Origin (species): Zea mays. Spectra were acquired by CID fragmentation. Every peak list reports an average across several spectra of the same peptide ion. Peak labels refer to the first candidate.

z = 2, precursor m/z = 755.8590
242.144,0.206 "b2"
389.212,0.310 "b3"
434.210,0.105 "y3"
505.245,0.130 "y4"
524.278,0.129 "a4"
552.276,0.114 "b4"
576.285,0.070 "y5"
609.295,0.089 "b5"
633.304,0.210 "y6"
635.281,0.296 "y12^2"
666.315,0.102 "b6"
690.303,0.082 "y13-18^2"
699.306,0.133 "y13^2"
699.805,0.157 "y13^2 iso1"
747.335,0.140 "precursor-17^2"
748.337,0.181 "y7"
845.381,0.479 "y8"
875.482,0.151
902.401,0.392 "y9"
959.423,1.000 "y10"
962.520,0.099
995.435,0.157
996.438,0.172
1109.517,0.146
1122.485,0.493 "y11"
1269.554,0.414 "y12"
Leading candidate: LQFYGGPDGAAMQR - secure
Mods: none
Matched intensity: 88%
Backbone bonds with an ion: 11 of 13